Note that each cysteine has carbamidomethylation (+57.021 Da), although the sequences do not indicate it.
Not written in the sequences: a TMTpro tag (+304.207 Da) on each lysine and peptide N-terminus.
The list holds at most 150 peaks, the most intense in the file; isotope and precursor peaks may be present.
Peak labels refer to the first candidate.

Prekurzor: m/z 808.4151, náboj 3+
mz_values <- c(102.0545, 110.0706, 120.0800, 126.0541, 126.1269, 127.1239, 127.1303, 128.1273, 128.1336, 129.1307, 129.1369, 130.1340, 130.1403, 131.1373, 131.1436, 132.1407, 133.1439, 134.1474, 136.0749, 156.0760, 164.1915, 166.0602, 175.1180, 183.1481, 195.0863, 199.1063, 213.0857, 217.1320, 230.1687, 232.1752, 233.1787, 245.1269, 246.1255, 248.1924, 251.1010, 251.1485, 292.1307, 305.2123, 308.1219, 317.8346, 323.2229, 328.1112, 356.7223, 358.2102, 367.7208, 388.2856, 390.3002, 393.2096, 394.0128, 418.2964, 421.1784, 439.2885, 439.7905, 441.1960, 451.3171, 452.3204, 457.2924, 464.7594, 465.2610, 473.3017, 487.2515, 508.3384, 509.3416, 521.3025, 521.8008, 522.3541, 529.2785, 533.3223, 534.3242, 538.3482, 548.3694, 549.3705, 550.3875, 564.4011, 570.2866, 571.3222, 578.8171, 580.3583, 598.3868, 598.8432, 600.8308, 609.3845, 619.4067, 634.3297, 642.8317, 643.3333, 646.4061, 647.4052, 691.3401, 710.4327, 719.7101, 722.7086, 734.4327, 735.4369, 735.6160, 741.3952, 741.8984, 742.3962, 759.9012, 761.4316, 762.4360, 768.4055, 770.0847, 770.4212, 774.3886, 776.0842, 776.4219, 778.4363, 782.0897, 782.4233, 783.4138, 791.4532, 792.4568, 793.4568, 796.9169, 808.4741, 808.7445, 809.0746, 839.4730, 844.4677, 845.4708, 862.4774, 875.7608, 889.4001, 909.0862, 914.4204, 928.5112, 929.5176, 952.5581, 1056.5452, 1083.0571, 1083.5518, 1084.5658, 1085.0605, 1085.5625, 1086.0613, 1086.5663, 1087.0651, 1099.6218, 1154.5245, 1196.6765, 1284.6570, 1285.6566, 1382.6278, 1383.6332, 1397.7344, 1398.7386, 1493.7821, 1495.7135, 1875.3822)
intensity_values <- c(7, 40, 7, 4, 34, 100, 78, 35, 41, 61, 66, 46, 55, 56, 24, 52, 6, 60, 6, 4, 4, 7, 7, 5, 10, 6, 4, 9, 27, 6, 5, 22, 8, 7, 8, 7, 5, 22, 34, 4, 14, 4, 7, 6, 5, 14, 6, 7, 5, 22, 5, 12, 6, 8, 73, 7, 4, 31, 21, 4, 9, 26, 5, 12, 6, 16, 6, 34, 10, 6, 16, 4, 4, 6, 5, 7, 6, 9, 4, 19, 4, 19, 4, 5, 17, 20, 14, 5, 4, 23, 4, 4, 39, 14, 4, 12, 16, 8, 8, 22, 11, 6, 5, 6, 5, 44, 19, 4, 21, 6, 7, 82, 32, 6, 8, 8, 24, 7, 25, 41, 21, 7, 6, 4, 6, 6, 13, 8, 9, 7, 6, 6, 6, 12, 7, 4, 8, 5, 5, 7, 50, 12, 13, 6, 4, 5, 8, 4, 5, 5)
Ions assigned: 451.3171 is y1 +K; 508.3384 is y2 +G; 734.4327 is y4 +PE; 367.7208 is y4(2+); 791.4532 is y5 +G; 928.5112 is y6 +H; 464.7594 is y6(2+); 521.3025 is y7(2+) +I; 578.8171 is y8(2+) +D; 741.3952 is y11(2+) +PDI; 418.2964 is b1 +L; 533.3223 is b2 +D; 646.4061 is b3 +I; 761.4316 is b4 +D; 1154.5245 is b7 +T[Phospho]PD; 1382.6278 is b9 +ID; 1495.7135 is b10 +I; 844.4677 is b5-H3PO4; 1056.5452 is b7-H3PO4; 1284.6570 is b9-H3PO4; 1397.7344 is b10-H3PO4; 390.3002 is a1; 421.1784 is int HGPE; 441.1960 is int PDID; 691.3401 is int PDIDIH; 102.0545 is imm. E; 110.0706 is imm. H; 305.2123 is intact tag; 126.1269 is tag reporter; 127.1239 is tag reporter; 127.1303 is tag reporter; 128.1273 is tag reporter; 128.1336 is tag reporter; 129.1307 is tag reporter; 129.1369 is tag reporter; 130.1340 is tag reporter; 130.1403 is tag reporter; 131.1373 is tag reporter; 131.1436 is tag reporter; 132.1407 is tag reporter; 133.1439 is tag reporter; 134.1474 is tag reporter; 452.3204 is y1 isotope; 465.2610 is y6(2+) isotope; 509.3416 is y2 isotope; 521.8008 is y7(2+) isotope; 534.3242 is b2 isotope; 647.4052 is b3 isotope; 735.4369 is y4 isotope; 741.8984 is y11(2+) isotope; 742.3962 is y11(2+) 2nd isotope; 762.4360 is b4 isotope; 792.4568 is y5 isotope; 793.4568 is y5 2nd isotope; 845.4708 is b5-H3PO4 isotope; 929.5176 is y6 isotope; 1285.6566 is b9-H3PO4 isotope; 1383.6332 is b9 isotope; 1398.7386 is b10-H3PO4 isotope
Peptide: LDIDT[Phospho]PDIDIHGPEGK
Estimated confidence: high
Modifications: phosphorylation on T5 | Formula: C91[13C]14H170N21[15N]4O37P | Monoisotopic mass: 2422.2278 Da | Mass error: -1.8 ppm | Matched intensity: 63% | Backbone bonds with an ion: 13 of 15 | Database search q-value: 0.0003 | Precursor neutral mass: 2422.223 Da | Residues whose order the peaks leave open: P6-D7, P13-E14

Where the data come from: Protease used: trypsin. Frag. method: HCD.